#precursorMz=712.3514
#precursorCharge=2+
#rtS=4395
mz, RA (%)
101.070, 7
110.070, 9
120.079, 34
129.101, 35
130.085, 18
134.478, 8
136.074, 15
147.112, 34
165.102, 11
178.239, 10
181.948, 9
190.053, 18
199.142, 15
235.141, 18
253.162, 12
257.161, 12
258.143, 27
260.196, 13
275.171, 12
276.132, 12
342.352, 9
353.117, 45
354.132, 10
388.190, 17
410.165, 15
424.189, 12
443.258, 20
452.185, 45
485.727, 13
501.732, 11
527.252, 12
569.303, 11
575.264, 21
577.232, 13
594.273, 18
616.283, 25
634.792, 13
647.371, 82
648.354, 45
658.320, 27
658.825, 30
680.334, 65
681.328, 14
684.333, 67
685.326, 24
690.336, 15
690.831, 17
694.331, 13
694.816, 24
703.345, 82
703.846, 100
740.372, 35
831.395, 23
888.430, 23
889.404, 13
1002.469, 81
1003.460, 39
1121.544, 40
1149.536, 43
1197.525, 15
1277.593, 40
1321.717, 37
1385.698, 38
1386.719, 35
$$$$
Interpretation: (+42.01)-IREQDFGNFQK [very low, 25%]
Observed mass: 1422.688 Da
Fragment assignments: y1 = 147.112 | y2 = 275.171 | y6 = 740.372 | y10²⁺ = 634.792 | b4 = 569.303 | b5 = 684.333 | b6 = 831.395 | b7 = 888.430 | b8 = 1002.469 | b8²⁺ = 501.732 | b9 = 1149.536 | b9²⁺ = 575.264 | b10 = 1277.593 | y1-H2O = 129.101 | y1-NH3 = 130.085 | y2-H2O = 257.161 | y2-NH3 = 258.143 | precursor-H2O²⁺ = 703.345 | precursor-NH3²⁺ = 703.846 | immonium Q = 101.070 | immonium F = 120.079

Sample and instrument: Sample details: organism: Saccharomyces cerevisiae. The protein sample was treated with trypsin for digestion. Which fragmentation method? HCD.